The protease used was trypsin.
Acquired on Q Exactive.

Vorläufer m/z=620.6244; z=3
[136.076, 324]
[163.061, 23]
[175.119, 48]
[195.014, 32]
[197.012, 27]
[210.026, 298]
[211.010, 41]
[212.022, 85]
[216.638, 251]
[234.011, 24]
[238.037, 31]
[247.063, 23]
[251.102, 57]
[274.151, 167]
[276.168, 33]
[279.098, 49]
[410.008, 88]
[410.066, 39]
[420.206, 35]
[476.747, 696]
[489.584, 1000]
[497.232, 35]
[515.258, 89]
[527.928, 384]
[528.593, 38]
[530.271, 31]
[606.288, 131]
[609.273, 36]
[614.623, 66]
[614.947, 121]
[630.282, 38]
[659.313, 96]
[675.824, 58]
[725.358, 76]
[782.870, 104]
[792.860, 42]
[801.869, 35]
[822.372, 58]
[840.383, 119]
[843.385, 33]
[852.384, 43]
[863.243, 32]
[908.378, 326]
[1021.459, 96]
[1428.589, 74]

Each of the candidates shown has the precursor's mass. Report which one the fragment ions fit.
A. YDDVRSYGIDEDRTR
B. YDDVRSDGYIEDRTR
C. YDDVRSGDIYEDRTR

C

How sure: 99%
Assignments: Y immonium = 136.076, y1 = 175.119, y3(2+) = 216.638, a2 = 251.102, y4(2+) = 274.151, y2 = 276.168, b2 = 279.098, y6(2+) = 420.206, y7(2+) = 476.747, y12(3+) = 489.584, y13(3+) = 527.928, y4-NH3 = 530.271, y10(2+) = 606.288, parent-H2O(3+) = 614.623, parent-NH3(3+) = 614.947, y5-NH3 = 659.313, y11-NH3(2+) = 675.824, y12-NH3(2+) = 725.358, y13-NH3(2+) = 782.870, b13(2+) = 792.860, y6-NH3 = 822.372, y14-NH3(2+) = 840.383, b14(2+) = 843.385, b8 = 908.378, b9 = 1021.459, b12 = 1428.589